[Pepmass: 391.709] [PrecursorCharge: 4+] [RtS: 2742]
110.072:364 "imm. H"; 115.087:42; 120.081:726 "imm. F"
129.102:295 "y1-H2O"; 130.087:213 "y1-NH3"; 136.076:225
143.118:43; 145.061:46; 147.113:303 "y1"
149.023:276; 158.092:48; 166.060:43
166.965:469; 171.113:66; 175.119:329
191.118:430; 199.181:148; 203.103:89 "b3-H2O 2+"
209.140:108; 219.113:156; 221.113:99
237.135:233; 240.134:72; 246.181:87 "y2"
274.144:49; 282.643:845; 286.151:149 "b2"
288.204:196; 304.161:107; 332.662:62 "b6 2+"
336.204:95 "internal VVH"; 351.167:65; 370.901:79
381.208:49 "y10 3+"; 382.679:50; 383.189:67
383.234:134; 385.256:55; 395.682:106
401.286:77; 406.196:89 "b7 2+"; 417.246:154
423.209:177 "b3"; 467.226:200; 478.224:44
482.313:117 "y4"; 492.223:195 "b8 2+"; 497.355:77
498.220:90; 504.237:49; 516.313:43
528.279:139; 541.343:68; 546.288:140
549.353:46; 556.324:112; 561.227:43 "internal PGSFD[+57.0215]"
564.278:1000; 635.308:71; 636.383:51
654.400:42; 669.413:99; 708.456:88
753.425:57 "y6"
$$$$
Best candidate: ERHPGSFD[+57.0215]VVHVK
Estimated probability: 0.90
Modified residues: carbamidomethylation on D8
Monoisotopic mass: 1562.7954 Da
Neutral mass: 1562.807 Da
Order taken from the database: E1-R2, P4-S6, V10-H11

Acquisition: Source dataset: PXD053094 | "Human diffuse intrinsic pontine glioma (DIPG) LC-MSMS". The sample was sourced from Homo sapiens. Sample details: material: anti-Flag immunoprecipitate from whole-cell lysate; extract: Flag affinity pull-down, SDS-PAGE gel bands. Cleaved with trypsin. Acquisition details: instrument Q Exactive HF, fragmentation HCD.